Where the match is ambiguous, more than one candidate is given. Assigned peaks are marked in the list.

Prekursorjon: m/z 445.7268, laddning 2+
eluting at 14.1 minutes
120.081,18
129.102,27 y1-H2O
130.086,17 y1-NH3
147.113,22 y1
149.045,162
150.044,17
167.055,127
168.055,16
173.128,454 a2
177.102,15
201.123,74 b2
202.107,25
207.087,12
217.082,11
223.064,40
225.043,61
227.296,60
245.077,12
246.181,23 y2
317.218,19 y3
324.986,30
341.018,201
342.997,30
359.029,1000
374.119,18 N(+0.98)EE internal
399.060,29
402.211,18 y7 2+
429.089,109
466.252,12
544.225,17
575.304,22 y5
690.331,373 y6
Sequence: SLN(+0.98)EEAVK - high, 99%
PTMs: deamidation on N3
Theoretical neutral mass: 889.4393 Da
Precursor mass error: -0.3 ppm
Explained intensity: 35%
Backbone bonds with an ion: 6 of 7
Observed mass: 889.439 Da

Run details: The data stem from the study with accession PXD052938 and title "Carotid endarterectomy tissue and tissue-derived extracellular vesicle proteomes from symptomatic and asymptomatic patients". Sample origin: Homo sapiens. Proteins were subjected to digestion with trypsin. Which instrument and fragmentation? Orbitrap Exploris 480 and HCD.